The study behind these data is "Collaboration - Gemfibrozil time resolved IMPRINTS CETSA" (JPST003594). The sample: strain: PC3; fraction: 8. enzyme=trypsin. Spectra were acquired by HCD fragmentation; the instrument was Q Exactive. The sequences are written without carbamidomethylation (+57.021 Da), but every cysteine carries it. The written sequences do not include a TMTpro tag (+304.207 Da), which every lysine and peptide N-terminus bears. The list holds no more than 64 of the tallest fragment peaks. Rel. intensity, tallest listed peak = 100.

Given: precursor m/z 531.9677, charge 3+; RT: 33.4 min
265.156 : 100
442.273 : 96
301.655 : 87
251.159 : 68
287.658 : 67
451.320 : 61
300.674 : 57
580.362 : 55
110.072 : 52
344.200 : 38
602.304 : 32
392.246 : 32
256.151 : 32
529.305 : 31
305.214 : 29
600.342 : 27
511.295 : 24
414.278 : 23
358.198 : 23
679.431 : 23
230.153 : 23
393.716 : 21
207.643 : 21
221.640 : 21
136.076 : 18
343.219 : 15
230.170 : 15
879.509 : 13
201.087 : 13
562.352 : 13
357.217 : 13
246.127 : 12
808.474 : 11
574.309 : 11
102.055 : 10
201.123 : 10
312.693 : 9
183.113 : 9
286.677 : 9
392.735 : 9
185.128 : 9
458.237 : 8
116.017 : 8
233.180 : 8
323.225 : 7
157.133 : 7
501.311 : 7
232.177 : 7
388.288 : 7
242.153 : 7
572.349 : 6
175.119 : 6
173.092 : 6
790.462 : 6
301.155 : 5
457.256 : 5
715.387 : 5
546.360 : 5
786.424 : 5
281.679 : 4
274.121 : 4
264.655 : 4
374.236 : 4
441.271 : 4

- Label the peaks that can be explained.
  y1+: 451.320
y2+: 580.362
y3+: 679.431
y4+: 808.474
y5+: 879.509
b1+: 442.273
b1++: 221.640
b2+: 602.304
b2++: 301.655
b3+: 715.387
b3++: 358.198
b4+: 786.424
b4++: 393.716
b5++: 458.237
y2-H2O+: 562.352
y2-H2O++: 281.679
y4-H2O+: 790.462
a1+: 414.278
a2+: 574.309
IA-CO internal: 157.133
AE-CO internal: 173.092
IA internal: 185.128
AE internal: 201.087
CI-CO internal: 246.127
CI internal: 274.121
immonium E: 102.055
immonium H: 110.072
whole tag: 305.214

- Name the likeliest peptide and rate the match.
  #1 HCIAEVEK, 99%